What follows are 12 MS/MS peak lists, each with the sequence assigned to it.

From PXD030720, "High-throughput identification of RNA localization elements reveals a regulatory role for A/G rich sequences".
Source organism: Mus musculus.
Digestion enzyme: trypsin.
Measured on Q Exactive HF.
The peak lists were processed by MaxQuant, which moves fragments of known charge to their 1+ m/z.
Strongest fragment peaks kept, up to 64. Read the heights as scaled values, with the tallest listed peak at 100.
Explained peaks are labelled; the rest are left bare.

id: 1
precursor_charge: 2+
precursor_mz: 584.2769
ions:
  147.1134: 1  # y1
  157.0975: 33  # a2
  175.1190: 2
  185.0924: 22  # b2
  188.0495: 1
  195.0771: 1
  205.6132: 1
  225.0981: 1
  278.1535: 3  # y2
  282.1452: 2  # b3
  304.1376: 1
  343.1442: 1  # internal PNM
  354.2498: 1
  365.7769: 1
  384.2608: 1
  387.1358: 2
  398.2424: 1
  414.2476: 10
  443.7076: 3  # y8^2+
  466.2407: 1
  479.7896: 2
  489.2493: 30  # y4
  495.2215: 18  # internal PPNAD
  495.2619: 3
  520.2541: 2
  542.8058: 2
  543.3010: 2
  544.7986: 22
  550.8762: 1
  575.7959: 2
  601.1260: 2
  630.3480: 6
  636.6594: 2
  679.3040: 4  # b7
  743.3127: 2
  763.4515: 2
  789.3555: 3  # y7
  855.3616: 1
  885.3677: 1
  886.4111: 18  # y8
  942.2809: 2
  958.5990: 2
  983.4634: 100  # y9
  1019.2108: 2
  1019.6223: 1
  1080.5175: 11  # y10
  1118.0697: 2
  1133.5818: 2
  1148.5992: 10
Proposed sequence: SPPPNADPNMK, probability 99%

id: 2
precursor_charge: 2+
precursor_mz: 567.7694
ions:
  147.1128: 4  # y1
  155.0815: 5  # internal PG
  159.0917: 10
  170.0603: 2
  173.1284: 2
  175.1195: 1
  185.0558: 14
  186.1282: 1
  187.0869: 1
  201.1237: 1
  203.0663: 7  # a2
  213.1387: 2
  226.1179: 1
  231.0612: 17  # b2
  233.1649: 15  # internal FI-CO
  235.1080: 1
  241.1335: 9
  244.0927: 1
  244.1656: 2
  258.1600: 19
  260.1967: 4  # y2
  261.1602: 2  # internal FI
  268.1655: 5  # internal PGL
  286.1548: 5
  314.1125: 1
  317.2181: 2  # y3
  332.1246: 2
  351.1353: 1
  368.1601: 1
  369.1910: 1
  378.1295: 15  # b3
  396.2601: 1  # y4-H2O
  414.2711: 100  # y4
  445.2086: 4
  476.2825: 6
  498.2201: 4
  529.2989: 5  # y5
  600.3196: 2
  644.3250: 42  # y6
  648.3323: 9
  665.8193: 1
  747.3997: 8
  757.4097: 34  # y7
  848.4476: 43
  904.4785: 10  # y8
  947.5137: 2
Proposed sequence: DDFIDDPGLK, probability 99%

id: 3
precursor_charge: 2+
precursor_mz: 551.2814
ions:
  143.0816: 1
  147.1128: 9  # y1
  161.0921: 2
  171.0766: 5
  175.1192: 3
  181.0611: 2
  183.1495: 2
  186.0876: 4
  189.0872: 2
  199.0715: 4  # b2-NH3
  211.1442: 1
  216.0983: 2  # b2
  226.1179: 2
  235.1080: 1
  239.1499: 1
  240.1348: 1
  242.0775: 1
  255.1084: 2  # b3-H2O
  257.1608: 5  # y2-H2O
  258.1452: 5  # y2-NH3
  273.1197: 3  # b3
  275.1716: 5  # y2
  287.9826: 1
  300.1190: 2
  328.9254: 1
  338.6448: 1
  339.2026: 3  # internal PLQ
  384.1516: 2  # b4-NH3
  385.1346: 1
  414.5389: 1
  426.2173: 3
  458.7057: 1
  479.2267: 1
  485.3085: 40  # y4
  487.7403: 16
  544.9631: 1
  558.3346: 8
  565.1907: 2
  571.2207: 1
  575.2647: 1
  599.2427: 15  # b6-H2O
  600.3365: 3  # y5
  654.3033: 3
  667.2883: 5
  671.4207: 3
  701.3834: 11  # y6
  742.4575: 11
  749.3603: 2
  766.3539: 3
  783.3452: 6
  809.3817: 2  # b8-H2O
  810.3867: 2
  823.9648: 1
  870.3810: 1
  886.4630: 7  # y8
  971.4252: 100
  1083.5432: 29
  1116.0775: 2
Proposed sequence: QSGQTDPLQK, probability 99%

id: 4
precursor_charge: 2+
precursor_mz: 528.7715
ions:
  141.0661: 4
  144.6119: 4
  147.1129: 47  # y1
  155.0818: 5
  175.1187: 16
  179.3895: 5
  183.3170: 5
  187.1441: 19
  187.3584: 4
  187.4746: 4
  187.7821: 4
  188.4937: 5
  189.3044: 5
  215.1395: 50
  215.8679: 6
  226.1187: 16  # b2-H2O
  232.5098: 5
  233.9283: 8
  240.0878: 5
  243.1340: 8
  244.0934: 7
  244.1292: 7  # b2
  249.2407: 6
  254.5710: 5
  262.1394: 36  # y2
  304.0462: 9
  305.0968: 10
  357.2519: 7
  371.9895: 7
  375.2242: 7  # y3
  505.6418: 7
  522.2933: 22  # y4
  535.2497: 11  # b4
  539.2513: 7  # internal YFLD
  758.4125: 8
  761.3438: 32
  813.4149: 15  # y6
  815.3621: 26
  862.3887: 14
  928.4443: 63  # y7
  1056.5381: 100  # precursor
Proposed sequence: KDQYFLDK, probability 99%

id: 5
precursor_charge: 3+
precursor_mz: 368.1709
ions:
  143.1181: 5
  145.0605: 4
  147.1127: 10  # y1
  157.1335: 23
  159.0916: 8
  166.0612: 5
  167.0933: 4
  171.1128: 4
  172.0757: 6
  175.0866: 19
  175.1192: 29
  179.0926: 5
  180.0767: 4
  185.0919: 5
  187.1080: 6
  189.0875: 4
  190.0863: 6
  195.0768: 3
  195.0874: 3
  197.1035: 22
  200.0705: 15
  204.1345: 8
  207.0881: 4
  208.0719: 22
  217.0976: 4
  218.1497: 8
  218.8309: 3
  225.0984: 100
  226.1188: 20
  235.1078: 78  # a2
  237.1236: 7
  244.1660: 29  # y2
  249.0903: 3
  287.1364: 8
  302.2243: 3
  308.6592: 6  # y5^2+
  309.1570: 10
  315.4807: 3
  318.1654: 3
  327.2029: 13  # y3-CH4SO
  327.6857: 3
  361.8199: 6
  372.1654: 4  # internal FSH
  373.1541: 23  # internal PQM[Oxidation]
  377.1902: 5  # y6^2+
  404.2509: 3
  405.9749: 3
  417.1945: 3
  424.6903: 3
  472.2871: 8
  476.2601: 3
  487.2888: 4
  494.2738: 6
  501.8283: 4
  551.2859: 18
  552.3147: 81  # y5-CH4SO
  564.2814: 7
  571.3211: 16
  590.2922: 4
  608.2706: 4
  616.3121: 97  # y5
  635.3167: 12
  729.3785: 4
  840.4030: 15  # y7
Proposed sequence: DFSHPQM[Oxidation]PK, probability 99%

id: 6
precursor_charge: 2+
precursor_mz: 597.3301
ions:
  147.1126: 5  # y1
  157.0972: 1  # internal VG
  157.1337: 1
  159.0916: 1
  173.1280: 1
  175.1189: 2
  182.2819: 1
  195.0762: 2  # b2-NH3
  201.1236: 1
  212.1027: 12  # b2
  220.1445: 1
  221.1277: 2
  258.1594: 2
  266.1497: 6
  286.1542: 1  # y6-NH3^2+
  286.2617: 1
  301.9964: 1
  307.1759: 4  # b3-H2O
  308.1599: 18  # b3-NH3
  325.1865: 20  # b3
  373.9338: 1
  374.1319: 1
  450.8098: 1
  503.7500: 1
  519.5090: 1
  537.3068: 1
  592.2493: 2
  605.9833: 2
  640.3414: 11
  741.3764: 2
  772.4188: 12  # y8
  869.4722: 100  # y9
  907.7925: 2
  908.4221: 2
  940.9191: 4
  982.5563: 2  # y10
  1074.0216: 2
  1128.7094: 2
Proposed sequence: NPLPPSVGVADK, probability 90%

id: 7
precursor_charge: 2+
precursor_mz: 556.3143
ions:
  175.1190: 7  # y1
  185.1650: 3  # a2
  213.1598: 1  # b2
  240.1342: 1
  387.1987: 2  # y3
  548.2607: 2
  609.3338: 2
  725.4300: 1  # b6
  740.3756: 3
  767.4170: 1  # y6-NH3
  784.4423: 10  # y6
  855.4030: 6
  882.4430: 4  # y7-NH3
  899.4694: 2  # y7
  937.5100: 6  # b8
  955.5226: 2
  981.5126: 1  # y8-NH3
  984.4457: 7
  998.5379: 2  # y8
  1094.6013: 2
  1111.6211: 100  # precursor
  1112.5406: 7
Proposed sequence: IVDQIRPDR, probability 99%

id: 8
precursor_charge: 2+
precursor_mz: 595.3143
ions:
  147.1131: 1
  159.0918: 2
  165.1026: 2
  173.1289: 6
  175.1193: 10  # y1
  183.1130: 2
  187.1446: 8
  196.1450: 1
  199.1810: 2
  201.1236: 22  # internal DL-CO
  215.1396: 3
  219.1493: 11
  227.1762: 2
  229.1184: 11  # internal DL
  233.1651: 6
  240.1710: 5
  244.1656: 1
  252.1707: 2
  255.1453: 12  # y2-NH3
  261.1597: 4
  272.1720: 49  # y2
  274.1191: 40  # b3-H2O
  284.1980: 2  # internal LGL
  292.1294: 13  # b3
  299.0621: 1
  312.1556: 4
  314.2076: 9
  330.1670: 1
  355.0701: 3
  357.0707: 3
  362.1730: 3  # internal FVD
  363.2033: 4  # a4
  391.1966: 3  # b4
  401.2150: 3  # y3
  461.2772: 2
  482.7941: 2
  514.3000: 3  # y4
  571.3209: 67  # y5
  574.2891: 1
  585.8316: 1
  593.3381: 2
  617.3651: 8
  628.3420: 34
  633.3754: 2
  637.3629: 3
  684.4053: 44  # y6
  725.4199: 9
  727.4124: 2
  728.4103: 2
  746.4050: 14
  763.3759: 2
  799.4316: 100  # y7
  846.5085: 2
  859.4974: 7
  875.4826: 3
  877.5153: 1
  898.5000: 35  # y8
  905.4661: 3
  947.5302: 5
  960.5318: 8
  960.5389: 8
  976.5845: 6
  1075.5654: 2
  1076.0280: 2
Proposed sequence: GSFVDLGLEPR, probability 99%

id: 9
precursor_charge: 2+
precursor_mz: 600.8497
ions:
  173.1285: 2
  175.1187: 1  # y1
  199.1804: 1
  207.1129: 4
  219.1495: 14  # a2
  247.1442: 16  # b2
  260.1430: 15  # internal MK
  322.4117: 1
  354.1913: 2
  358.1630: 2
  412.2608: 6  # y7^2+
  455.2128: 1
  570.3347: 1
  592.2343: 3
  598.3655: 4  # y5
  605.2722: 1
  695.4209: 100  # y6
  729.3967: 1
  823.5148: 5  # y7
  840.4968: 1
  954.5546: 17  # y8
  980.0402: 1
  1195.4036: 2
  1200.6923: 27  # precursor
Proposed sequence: FVMKPPQVVR, probability 99%

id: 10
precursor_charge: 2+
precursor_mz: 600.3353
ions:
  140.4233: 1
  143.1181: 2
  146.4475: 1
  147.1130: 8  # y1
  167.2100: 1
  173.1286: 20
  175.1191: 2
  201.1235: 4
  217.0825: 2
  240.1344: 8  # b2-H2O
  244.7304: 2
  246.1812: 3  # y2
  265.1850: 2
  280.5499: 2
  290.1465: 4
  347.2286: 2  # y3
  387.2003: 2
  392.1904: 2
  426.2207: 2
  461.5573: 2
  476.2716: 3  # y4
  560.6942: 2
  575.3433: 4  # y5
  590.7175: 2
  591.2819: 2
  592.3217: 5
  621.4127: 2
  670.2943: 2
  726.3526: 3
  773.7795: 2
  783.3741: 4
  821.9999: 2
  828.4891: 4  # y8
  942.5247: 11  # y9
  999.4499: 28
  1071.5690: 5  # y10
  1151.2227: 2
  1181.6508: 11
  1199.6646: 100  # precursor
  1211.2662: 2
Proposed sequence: KENGPVVETVK, probability 99%

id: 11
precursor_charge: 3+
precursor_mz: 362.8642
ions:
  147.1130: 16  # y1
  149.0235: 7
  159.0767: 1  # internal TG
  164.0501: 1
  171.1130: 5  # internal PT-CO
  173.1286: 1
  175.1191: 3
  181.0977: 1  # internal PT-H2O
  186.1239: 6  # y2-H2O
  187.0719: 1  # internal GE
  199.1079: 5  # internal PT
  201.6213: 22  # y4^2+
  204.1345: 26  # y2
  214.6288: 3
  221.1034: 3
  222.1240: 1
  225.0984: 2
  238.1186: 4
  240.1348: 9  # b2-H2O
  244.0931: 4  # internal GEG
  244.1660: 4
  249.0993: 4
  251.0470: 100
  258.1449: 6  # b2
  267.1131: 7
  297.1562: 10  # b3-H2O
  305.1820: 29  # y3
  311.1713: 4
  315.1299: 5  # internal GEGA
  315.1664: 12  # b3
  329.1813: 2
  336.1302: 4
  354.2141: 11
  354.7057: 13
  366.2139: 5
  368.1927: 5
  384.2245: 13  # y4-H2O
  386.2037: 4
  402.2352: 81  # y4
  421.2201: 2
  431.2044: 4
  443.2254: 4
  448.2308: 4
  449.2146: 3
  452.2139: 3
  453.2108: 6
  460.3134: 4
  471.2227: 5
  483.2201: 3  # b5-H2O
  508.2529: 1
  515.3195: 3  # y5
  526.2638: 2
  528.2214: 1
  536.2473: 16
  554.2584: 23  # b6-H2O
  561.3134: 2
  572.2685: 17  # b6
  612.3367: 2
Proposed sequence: EKGEGALPTGK, probability 99%

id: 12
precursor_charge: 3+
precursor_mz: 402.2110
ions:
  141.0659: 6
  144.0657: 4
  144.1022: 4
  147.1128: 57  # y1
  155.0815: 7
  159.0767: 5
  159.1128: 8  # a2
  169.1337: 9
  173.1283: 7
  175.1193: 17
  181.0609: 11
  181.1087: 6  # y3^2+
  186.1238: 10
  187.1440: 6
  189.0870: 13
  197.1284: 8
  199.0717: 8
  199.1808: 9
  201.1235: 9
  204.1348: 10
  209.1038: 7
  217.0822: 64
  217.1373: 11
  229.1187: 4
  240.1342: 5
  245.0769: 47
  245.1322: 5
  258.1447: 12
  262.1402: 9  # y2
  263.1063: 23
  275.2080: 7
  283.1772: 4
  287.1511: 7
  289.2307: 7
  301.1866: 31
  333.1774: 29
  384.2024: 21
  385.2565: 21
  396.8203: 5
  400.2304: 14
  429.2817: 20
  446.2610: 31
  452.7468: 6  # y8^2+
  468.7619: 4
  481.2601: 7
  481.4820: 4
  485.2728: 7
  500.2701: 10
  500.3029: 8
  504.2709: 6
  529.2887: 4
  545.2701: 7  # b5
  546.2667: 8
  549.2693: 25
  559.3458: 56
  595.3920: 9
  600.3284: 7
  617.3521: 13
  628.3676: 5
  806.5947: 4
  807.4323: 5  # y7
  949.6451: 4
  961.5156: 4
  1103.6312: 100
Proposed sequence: SVNPFLADVDK, probability 90%